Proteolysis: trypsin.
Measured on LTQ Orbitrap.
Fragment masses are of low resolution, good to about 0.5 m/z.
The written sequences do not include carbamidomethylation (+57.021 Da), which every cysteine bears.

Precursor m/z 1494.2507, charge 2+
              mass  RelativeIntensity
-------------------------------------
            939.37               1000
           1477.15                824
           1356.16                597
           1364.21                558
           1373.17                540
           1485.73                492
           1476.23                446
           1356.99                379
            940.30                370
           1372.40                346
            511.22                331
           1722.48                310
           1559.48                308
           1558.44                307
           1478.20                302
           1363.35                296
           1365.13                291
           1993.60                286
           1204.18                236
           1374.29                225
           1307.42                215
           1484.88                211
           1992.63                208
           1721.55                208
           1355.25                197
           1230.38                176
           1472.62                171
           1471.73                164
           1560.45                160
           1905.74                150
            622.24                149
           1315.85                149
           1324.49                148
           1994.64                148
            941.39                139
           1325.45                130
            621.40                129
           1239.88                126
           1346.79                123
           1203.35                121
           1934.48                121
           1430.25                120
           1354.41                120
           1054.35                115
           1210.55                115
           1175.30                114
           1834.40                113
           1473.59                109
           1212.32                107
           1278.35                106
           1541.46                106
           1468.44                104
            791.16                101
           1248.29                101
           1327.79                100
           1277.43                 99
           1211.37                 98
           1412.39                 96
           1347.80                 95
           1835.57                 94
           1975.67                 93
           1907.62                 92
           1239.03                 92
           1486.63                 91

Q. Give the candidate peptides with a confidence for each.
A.
#1 YIGTFGGLSVSALYSFNRDGNEQPGLPK 0.99

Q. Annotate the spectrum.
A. 511.22: y5; 791.16: b8-H2O; 939.37: y9; 940.30: y9 iso1; 1054.35: y10 or a11; 1203.35: y23++; 1210.55: y11; 1211.37: y11 iso1; 1239.03: b23++; 1248.29: b13-H2O; 1307.42: y12-NH3; 1315.85: b25++; 1324.49: y12; 1325.45: y12 iso1; 1356.16: y26++; 1372.40: b26++; 1471.73: y13; 1472.62: y13 iso1; 1484.88: p-H2O++; 1541.46: y14-NH3; 1558.44: y14; 1559.48: y14 iso1; 1721.55: y15; 1905.74: y17; 1975.67: y18-NH3; 1992.63: y18; 1993.60: y18 iso1

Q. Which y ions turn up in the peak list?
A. y5, y9, y11, y12, y13, y14, y15, y17, y18, y23 and y26.

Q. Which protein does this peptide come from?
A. Outer membrane porin protein (R38712_02872, A0ABM9IP99, Ralstonia pickettii), residues 158 to 185; it is shared, with other genes numbering 1.